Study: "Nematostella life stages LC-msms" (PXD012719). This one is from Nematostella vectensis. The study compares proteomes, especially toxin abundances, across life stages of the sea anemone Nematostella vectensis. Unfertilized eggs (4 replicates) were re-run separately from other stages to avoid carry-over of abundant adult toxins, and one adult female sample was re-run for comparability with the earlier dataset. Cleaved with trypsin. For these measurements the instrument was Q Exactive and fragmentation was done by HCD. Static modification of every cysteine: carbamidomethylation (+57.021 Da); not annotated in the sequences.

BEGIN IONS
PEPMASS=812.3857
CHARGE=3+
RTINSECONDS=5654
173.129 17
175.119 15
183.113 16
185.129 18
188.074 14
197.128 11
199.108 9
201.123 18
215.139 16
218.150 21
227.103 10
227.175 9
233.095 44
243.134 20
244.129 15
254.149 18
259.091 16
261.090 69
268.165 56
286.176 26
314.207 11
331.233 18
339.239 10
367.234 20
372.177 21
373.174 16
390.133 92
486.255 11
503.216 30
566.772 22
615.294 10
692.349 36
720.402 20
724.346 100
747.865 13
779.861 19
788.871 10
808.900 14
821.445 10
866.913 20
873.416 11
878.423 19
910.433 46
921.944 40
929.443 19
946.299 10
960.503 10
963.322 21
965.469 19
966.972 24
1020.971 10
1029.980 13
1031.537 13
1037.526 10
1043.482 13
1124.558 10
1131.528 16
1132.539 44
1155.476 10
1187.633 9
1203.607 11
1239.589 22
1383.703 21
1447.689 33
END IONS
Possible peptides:
1) MEELLSGVEPM[Oxidation]NEEDKAWLAK (strong, 90%)
2) MEELLSGVEP[Oxidation]MNEEDKAWLAK (very weak, 5%)
Localization is not certain.
Modifications: oxidation on M11
Monoisotopic mass: 2434.1396 Da
Mass error: -1.8 ppm
Share of listed intensity explained: 54%
Bonds covered: 10 of 20
Source protein: ShKT domain-containing protein (NEMVEDRAFT_v1g240969, A7RVH8)
Organism: Nematostella vectensis
Measured neutral mass: 2434.135 Da
Specificity: one end was not made by the enzyme
Annotated peaks, assuming the first: 218.150 (y2+) | 331.233 (y3+) | 1203.607 (y10+) | 1447.689 (y12+) | 724.346 (y12++) | 788.871 (y13++) | 866.913 (y15++) | 910.433 (y16++) | 966.972 (y17++) | 261.090 (b2+) | 390.133 (b3+) | 503.216 (b4+) | 201.123 (y2-NH3+) | 314.207 (y3-NH3+) | 692.349 (y12-CH4SO++) | 779.861 (y13-H2O++) | 233.095 (a2+) | 185.129 (int(LA)) | 199.108 (int(EP-CO)) | 215.139 (int(EL-CO)) | 227.103 (int(EP)) | 227.175 (int(LL)) | 243.134 (int(EL)) | 244.129 (int(DK)) | 259.091 (int(EE)) | 372.177 (int(EEL)) | 373.174 (int(EDK))